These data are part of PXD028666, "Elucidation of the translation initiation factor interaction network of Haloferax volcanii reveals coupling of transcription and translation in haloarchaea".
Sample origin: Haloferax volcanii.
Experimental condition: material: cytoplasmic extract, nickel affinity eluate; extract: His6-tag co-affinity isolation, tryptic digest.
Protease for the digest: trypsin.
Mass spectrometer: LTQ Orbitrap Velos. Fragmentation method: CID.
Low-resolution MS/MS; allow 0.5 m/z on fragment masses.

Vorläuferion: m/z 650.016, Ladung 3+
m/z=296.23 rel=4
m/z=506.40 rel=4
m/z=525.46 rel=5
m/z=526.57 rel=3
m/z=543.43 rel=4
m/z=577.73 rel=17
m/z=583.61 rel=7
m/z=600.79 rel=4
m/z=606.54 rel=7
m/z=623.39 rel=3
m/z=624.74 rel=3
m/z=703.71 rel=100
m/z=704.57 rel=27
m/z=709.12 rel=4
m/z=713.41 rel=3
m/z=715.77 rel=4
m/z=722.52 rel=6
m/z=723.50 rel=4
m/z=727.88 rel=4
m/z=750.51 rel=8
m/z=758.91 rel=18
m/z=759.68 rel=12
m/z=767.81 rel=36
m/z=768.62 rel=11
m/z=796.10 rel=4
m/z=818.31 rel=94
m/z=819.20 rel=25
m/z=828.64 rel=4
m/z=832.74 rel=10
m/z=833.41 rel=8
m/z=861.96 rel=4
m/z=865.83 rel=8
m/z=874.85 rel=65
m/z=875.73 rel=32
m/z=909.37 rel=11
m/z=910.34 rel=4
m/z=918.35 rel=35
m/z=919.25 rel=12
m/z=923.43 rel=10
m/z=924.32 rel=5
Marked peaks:
296.23 → b3-H2O
543.43 → b5
623.39 → b6-NH3
703.71 → y11^2
767.81 → y12^2
818.31 → y13^2
874.85 → y14^2
909.37 → y15-H2O^2 or y15-NH3^2
918.35 → y15^2
Putative peptide: LSLTQPEMALEWFVKR
Chance of being right: 0.90
Elemental formula: C90H142N22O24S
Bond coverage: 5 of 15
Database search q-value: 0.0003
Measured neutral mass: 1947.026 Da
Order not shown by the fragments: P6-R16